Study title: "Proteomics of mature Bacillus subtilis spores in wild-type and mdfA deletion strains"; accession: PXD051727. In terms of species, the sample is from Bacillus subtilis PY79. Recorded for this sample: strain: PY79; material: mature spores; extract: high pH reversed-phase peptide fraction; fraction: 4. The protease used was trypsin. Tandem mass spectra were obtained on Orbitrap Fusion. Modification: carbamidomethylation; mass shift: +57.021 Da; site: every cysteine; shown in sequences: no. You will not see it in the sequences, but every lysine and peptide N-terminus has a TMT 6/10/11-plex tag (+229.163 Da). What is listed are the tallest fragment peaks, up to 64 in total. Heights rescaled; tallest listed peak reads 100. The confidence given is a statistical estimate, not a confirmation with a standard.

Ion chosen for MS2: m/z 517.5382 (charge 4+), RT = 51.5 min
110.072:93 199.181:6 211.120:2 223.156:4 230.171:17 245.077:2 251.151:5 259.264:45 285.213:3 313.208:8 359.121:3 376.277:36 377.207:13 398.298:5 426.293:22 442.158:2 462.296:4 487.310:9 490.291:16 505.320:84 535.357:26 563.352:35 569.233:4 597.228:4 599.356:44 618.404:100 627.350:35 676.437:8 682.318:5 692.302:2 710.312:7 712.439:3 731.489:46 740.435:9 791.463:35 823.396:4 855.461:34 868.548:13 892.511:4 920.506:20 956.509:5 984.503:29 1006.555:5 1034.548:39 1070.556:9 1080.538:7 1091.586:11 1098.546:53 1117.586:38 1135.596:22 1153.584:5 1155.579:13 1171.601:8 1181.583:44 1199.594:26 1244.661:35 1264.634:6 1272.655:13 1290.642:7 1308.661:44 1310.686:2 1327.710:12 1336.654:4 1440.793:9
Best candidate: M[Oxidation]LHLDENTHLIEK
Probability: 0.50
Other candidates: M[Oxidation]IHLDENTHLIEK - 0.50
Peak annotations under the best match:
- 110.072: imm. H
- 223.156: internal-LH-CO
- 230.171: whole tag
- 245.077: internal-DE
- 251.151: internal-LH
- 359.121: internal-DEN
- 376.277: y1
- 377.207: b1
- 426.293: b2-CH4SO
- 462.296: a2
- 487.310: y2-H2O
- 490.291: b2
- 505.320: y2
- 563.352: b3-CH4SO
- 599.356: a3
- 618.404: y3
- 627.350: b3
- 676.437: b4-CH4SO
- 712.439: a4
- 731.489: y4
- 740.435: b4
- 791.463: b5-CH4SO
- 855.461: b5
- 868.548: y5
- 920.506: b6-CH4SO
- 956.509: a6
- 984.503: b6
- 1034.548: b7-CH4SO
- 1070.556: a7
- 1080.538: b7-H2O
- 1098.546: b7
- 1135.596: b8-CH4SO
- 1171.601: a8
- 1181.583: b8-H2O
- 1199.594: b8
- 1272.655: b9-CH4SO
- 1308.661: a9
- 1310.686: y9-NH3
- 1327.710: y9
- 1336.654: b9
- 1440.793: y10